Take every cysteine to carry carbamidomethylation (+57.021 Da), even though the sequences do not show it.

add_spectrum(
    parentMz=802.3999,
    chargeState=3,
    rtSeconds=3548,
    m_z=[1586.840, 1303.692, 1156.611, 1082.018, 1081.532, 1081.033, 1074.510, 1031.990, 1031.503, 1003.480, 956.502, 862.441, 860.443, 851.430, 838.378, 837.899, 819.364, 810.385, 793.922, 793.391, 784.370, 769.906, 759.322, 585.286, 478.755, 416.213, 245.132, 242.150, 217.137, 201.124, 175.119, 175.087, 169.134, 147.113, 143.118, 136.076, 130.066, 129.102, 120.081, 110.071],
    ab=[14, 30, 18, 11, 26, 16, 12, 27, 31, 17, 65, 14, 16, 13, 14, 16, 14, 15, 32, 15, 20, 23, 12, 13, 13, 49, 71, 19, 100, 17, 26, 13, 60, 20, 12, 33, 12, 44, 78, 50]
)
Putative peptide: IMVGSTDDPSVFSLPDSKLPGDK, probability 0.90
Modifications: none | Formula: C105H169N25O37S | Calculated mass: 2404.1832 Da | Matched intensity: 59% | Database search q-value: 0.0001 | Stretches of unproven order: I1-M2, G4-D7, P9-V11, S13-L14, P15-L19, P20-D22
Assignments: 120.081 is imm F; 129.102 is y1-H2O; 147.113 is y1; 201.124 is int SL; 217.137 is a2; 245.132 is b2; 416.213 is y4; 478.755 is y9^2; 793.922 is y15^2; 819.364 is b8; 851.430 is y16^2; 956.502 is y9; 1031.503 is y20^2; 1081.033 is y21^2; 1081.532 is y21^2 iso1; 1156.611 is y11; 1303.692 is y12; 1586.840 is y15

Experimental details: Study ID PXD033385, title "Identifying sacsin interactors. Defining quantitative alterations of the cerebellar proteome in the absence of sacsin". The study covers Homo sapiens and Mus musculus. Experimental condition: strain: C57BL/6; material: cerebellum; genotype: wild type; extract: whole tissue lysate (8 M urea); method: Orbitrap Exploris 480. Proteolysis: trypsin. Fragmentation was carried out by HCD.